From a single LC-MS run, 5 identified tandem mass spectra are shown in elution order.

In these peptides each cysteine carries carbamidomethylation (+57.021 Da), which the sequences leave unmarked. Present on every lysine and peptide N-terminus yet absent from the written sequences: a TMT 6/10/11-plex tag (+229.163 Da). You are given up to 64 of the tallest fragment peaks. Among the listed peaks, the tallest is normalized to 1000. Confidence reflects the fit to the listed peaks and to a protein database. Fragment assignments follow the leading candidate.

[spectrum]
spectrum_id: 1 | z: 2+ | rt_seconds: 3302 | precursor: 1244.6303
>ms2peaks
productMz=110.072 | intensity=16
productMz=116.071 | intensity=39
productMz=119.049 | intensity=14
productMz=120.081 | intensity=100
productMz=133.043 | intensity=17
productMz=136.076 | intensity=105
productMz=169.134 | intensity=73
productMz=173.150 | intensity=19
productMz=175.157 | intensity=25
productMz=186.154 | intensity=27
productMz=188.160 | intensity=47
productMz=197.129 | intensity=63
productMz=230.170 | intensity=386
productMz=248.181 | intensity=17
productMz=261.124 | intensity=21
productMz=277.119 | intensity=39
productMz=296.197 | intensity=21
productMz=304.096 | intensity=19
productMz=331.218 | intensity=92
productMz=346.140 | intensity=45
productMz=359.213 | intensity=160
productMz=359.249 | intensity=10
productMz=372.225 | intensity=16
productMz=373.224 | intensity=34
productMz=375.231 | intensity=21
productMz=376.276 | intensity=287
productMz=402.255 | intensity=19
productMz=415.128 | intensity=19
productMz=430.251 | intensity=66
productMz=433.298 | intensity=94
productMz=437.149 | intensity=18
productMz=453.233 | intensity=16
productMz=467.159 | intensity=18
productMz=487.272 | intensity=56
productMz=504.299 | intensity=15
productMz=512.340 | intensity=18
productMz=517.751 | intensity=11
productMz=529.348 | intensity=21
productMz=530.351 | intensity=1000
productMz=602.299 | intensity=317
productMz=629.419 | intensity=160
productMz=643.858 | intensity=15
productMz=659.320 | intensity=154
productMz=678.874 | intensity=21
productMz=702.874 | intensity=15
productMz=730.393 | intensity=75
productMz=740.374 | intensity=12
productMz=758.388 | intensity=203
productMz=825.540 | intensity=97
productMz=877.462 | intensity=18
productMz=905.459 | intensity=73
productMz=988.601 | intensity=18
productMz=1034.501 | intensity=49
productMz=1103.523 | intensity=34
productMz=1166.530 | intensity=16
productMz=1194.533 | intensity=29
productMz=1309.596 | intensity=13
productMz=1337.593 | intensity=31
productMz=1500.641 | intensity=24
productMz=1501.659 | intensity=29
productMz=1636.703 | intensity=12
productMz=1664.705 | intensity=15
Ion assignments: 376.276: y(1) +K | 433.298: y(2) +G | 530.351: y(3) +P | 629.419: y(4) +V | 825.540: y(6) +PV | 988.601: y(7) +Y | 359.213: b(1) +E | 430.251: b(2) +A | 487.272: b(3) +G | 602.299: b(4) +D | 659.320: b(5) +G | 758.388: b(6) +V | 905.459: b(7) +F | 1034.501: b(8) +E | 1194.533: b(9) +C | 1337.593: b(10) +E[Methyl] | 1500.641: b(11) +Y | 359.249: y(1)-NH3 | 512.340: y(3)-H2O | 740.374: b(6)-H2O | 331.218: a(1) | 402.255: a(2) | 730.393: a(6) | 877.462: a(7) | 1166.530: a(9) | 1309.596: a(10) | 169.134: internal-PV-CO | 197.129: internal-PV | 261.124: internal-YP | 277.119: internal-FE | 296.197: internal-PVV | 304.096: internal-CE[Methyl] | 437.149: internal-FEC | 467.159: internal-CE[Methyl]Y | 120.081: imm(F) | 133.043: imm(C(cam)) | 136.076: imm(Y) | 230.170: tag ion
Leading candidate: EAGDGVFECE[Methyl]YYPVVPGK [0.90]

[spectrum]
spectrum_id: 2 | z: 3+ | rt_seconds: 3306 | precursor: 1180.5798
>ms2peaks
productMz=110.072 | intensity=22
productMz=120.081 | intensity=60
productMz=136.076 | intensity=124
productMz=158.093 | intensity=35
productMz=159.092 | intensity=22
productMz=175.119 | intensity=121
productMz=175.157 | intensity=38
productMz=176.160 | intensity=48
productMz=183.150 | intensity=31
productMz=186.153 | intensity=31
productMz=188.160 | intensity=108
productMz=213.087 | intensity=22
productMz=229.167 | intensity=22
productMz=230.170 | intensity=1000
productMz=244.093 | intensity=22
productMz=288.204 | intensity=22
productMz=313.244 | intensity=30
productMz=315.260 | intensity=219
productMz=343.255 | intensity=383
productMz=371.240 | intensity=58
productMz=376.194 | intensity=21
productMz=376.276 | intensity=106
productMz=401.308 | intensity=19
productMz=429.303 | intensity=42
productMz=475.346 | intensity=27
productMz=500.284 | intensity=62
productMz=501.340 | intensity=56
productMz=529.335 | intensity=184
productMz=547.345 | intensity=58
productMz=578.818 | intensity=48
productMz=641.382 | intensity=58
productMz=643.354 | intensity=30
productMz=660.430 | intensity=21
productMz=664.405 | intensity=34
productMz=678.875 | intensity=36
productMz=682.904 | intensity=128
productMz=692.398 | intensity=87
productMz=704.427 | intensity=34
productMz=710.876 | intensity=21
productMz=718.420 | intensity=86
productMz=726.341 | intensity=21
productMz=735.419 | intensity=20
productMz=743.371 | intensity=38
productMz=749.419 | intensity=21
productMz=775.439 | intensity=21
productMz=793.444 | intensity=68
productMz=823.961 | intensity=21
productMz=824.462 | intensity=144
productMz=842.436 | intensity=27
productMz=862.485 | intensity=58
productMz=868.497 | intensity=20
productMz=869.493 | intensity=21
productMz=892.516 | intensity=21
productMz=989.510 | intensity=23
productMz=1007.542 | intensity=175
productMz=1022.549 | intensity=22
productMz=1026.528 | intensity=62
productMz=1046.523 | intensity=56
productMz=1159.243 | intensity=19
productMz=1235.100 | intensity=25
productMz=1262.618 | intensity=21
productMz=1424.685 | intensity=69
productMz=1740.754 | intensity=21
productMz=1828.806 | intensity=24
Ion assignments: 175.119: y(1) +R | 288.204: y(2) +I | 343.255: b(1) +L | 529.335: b(2) +W | 692.398: b(3) +Y | 793.444: b(4) +T | 892.516: b(5) +V | 1007.542: b(6) +D | 682.904: b(7)^2 +K | 718.420: b(8)^2 +A | 824.462: b(10)^2 +PD | 1026.528: b(13)^2 +AW[Dioxidation]D | 158.093: y(1)-NH3 | 371.240: y(3)-CH4SO | 500.284: y(4)-CH4SO | 743.371: y(6)-CH4SO | 842.436: y(7)-CH4SO | 989.510: y(8)-CH4SO | 1046.523: y(9)-CH4SO | 1424.685: y(12)-CH4SO | 1828.806: y(15)-CH4SO | 775.439: b(4)-H2O | 315.260: a(1) | 501.340: a(2) | 664.405: a(3) | 1159.243: precursor-CH4SO^3 | 213.087: internal-PD | 244.093: internal-NE | 401.308: internal-KA-CO | 429.303: internal-KA | 641.382: internal-DKAP | 120.081: imm(F) | 136.076: imm(Y) | 159.092: imm(W) | 230.170: tag ion
Leading candidate: LWYTVDKAPDAW[Dioxidation]DYSQGFVNEEM[Oxidation]IR [0.85]

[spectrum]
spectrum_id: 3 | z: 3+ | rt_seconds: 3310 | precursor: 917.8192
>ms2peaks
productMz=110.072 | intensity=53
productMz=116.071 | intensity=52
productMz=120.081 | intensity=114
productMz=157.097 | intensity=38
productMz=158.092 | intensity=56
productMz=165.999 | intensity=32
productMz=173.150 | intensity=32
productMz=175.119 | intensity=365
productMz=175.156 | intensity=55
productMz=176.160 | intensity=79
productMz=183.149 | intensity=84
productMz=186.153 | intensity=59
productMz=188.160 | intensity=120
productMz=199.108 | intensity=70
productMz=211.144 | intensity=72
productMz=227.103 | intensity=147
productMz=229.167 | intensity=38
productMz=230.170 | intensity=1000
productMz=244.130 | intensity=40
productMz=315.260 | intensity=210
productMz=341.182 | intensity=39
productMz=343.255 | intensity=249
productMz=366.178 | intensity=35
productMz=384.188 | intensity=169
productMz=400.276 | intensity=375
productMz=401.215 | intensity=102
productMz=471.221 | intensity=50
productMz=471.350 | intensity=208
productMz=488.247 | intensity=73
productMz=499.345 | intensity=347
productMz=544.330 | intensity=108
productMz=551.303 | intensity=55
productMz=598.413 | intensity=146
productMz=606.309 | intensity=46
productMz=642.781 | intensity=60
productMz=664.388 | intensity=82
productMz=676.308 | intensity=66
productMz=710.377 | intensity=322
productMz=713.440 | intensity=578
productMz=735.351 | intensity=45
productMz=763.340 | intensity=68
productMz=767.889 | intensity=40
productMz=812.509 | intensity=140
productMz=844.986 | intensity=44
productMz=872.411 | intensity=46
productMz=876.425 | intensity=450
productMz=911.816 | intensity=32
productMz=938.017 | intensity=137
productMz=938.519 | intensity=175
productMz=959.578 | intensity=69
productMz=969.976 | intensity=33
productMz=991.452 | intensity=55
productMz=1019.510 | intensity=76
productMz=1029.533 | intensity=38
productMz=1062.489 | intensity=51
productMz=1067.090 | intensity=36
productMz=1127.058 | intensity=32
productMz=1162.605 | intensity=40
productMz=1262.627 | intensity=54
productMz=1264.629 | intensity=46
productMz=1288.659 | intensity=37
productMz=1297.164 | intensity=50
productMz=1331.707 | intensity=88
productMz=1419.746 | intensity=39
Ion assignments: 175.119: y(1) +R | 401.215: y(3) +PE | 488.247: y(4) +S | 676.308: y(6) +GM | 763.340: y(7) +S | 876.425: y(8) +L | 991.452: y(9) +D | 1062.489: y(10) +A | 1419.746: y(11) +K | 710.377: y(11)^2 | 767.889: y(12)^2 +D | 969.976: y(15)^2 +FQE | 1019.510: y(16)^2 +V | 343.255: b(1) +L | 400.276: b(2) +G | 499.345: b(3) +V | 598.413: b(4) +V | 713.440: b(5) +D | 812.509: b(6) +V | 959.578: b(7) +F | 1331.707: b(10) +QED | 844.986: b(11)^2 +K | 938.017: b(13)^2 +AD | 158.092: y(1)-NH3 | 384.188: y(3)-NH3 | 471.221: y(4)-NH3 | 315.260: a(1) | 471.350: a(3) | 911.816: precursor-NH3^3 | 157.097: internal-GV | 199.108: internal-PE-CO | 227.103: internal-PE | 544.330: internal-DKA | 120.081: imm(F) | 230.170: tag ion | 938.519: b(13)^2 iso1
Leading candidate: LGVVDVFQEDKADLSGMSPER at M+1 [0.99]

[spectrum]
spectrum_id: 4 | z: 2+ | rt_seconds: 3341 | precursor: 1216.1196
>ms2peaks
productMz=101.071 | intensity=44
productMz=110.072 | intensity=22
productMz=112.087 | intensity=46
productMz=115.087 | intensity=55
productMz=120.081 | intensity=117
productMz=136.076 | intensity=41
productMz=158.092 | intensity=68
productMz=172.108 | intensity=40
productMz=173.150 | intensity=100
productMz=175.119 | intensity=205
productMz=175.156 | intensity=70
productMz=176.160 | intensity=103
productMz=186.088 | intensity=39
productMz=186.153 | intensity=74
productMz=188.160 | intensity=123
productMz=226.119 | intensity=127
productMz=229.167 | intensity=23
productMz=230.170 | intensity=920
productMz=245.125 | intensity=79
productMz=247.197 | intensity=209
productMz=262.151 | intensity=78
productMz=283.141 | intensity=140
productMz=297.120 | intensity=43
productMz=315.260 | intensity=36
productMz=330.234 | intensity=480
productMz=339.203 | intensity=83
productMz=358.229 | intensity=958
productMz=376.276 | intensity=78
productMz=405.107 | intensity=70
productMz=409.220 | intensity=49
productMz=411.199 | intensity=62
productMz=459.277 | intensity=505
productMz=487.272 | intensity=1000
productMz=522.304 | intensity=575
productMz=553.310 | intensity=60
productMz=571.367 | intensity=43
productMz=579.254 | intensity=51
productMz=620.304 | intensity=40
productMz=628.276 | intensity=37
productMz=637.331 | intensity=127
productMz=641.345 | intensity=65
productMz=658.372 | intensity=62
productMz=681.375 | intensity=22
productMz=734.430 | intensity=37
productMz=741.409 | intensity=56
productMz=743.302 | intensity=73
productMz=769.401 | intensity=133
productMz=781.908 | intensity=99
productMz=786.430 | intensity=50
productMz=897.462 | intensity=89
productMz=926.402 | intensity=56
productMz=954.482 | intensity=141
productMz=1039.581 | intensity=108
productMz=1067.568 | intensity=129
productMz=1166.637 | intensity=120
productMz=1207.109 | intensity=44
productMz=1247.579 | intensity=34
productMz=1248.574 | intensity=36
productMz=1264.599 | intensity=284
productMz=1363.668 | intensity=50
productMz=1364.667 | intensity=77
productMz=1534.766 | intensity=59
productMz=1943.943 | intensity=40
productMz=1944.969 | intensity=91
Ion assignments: 175.119: y(1) +R | 262.151: y(2) +S | 409.220: y(3) +F | 522.304: y(4) +L | 637.331: y(5) +D | 926.402: y(7) +CE | 1264.599: y(10) +PQL | 1363.668: y(11) +V | 358.229: b(1) +Q | 487.272: b(2) +E | 641.345: b(4) +PG | 769.401: b(5) +Q | 897.462: b(6) +Q | 954.482: b(7) +G | 1067.568: b(8) +I | 1166.637: b(9) +V | 158.092: y(1)-NH3 | 245.125: y(2)-NH3 | 620.304: y(5)-NH3 | 1247.579: y(10)-NH3 | 330.234: a(1) | 459.277: a(2) | 741.409: a(5) | 1039.581: a(8) | 1207.109: precursor-NH3^2 | 186.088: internal-GQ | 226.119: internal-PQ | 283.141: internal-PGQ | 339.203: internal-PQL | 405.107: internal-CED | 411.199: internal-PGQQ | 628.276: internal-PQLCE | 743.302: internal-PQLCED | 101.071: imm(Q) | 112.087: imm(R-NH3) | 120.081: imm(F) | 230.170: tag ion | 1248.574: y(10)-NH3 iso1 | 1364.667: y(11) iso1
Leading candidate: QEPGQQGIVPQLCEDLFSR at M+1 [0.99]

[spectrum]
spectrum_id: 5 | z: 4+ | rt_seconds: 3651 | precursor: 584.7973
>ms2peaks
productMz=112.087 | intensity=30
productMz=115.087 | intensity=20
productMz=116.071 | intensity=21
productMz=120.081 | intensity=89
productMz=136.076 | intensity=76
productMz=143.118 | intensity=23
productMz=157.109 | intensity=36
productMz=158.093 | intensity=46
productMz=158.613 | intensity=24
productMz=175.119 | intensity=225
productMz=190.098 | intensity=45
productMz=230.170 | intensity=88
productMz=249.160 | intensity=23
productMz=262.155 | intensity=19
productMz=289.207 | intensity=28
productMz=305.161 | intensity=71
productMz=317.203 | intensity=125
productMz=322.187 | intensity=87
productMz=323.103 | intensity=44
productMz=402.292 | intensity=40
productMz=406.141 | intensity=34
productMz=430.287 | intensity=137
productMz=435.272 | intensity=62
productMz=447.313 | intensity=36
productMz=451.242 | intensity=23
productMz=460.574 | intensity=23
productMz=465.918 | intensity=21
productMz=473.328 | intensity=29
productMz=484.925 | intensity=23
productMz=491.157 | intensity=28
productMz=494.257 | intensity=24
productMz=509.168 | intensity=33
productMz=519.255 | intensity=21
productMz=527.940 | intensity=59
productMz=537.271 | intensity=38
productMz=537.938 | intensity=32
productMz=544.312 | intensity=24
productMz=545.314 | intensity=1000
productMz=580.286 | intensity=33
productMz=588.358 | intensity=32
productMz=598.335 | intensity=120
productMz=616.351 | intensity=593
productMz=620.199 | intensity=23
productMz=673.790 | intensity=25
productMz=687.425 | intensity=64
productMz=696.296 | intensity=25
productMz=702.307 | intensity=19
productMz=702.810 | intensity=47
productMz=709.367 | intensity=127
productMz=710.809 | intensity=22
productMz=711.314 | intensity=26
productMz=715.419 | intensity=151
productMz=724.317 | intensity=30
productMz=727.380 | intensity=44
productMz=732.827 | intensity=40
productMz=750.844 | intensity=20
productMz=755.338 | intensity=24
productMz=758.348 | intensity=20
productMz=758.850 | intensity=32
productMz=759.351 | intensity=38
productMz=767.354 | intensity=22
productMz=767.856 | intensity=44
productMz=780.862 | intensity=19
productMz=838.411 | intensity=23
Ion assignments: 175.119: y(1) +R | 322.187: y(2) +F | 435.272: y(3) +L | 598.335: y(4) +Y | 727.380: y(5) +E | 317.203: b(1) +S | 430.287: b(2) +L | 545.314: b(3) +D | 616.351: b(4) +A | 715.419: b(5) +V | 157.109: y(1)-H2O | 158.093: y(1)-NH3 | 305.161: y(2)-NH3 | 709.367: y(5)-H2O | 289.207: a(1) | 402.292: a(2) | 588.358: a(4) | 687.425: a(5) | 112.087: imm(R-NH3) | 120.081: imm(F) | 136.076: imm(Y) | 230.170: tag ion
Leading candidate: SLDAVITNLTQGEEYLFR and a calcium ion in place of two protons (+37.947 Da), position not fixed by the fragments [0.90]

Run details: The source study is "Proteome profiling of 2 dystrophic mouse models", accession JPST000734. Species: Mus musculus. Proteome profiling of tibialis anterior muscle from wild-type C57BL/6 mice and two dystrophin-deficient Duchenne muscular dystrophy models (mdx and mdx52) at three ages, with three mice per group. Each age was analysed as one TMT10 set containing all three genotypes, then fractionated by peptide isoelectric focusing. Sample details: strain: C57BL/6 background; material: tibialis anterior muscle; health: mixed: healthy and Duchenne muscular dystrophy models; multiplexed genotypes: wild type, mdx, mdx52 (3 mice each); fraction: IEF fraction 23. The protein sample was treated with trypsin for digestion. How were the spectra acquired? On Q Exactive, using HCD.